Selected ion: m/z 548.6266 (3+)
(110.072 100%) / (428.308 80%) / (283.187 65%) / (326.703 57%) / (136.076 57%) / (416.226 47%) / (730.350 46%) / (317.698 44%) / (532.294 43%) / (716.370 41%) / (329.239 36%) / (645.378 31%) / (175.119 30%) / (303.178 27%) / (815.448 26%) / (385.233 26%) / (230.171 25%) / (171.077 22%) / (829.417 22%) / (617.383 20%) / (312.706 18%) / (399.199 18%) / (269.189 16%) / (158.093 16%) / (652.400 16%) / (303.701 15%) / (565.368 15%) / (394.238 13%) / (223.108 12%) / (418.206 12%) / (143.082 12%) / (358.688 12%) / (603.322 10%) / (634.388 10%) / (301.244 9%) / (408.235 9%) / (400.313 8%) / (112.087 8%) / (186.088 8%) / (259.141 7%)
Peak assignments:
| m/z | ion |
|---|---|
| 175.119 | y1 |
| 416.226 | y4 |
| 730.350 | y7 |
| 829.417 | y8 |
| 329.239 | b1 |
| 428.308 | b2 |
| 565.368 | b3 |
| 283.187 | b3²⁺ |
| 652.400 | b4 |
| 326.703 | b4²⁺ |
| 408.235 | b5²⁺ |
| 158.093 | y1-NH3 |
| 399.199 | y4-NH3 |
| 634.388 | b4-H2O |
| 317.698 | b4-H2O²⁺ |
| 301.244 | a1 |
| 400.313 | a2 |
| 186.088 | internal GQ |
| 110.072 | immonium H |
| 112.087 | immonium R-NH3 |
| 136.076 | immonium Y |
| 230.171 | whole tag |
ID: [+229.1629]-VVHSYVGQEPSGR
Estimated confidence: confident
PTMs: a TMT 6/10/11-plex tag on the N-terminus; Molecular formula: C69[13C]4H115N20[15N]O22; Error: -3.1 ppm; Matched intensity: 67%; Bonds covered: 8 of 12; Order taken from the database: G7-E9, P10-G12

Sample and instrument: The biological material was derived from Drosophila melanogaster. Sample details: extract: iPOND streptavidin pull-down of EdU-labelled nascent chromatin; multiplexed conditions: EdU pulse and thymidine chase replicates. Proteins were digested with trypsin. The technique used to fragment the peptides was HCD.